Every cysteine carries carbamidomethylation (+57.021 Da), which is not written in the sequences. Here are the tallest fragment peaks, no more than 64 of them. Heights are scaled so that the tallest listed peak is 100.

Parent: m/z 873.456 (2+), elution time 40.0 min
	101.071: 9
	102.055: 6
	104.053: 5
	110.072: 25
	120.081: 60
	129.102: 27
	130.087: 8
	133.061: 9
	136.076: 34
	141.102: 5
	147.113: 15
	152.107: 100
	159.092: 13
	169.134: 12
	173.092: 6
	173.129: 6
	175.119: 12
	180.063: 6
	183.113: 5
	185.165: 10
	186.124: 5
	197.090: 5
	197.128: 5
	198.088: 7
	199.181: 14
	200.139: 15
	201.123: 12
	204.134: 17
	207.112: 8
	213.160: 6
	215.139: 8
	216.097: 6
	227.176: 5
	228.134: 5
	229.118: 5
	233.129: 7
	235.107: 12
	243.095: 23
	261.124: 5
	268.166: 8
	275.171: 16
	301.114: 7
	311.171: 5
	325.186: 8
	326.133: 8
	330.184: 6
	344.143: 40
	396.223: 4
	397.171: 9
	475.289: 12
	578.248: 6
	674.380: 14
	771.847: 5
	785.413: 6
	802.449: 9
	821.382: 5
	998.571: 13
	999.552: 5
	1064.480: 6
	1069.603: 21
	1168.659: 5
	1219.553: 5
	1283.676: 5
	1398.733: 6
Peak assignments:
ion	m/z
y1	147.113
y2	204.134
y3	275.171
y5	475.289
y7	674.380
y8	802.449
y9	998.571
y10	1069.603
y11	1168.659
y12	1283.676
y13	1398.733
b2	235.107
b5	578.248
y1-H2O	129.102
y1-NH3	130.087
y2-H2O	186.124
y8-NH3	785.413
b3-H2O	330.184
a2	207.112
int(IDD)	344.143
int(AK[+68.0262]Q)	396.223
immonium Q	101.071
immonium F	120.081
Candidate: FSIDDVAK[+68.0262]QAQSLAGK 0.90
Formula: C77H124N20O26
Monoisotopic mass: 1744.8996 Da
Bond coverage: 12 of 15
Protein's organism: Escherichia coli
Neutral mass: 1744.897 Da
Peptide ends: one end was not made by the enzyme
Order not shown by the fragments: F1-S2, A10-Q11, S12-L13

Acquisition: Sample source (organism): Escherichia coli. The study asks whether lysine crotonylation occurs in Escherichia coli and how the crotonyltransferase YjgM affects polymyxin resistance through crotonylation of PmrA. Crotonylated peptides were enriched from whole-cell protein digests and analysed by LC-MS/MS. Only one wild-type run is deposited here. Enzymatic digestion was performed using trypsin. Instrument used: Q Exactive. Fragmentation used: HCD.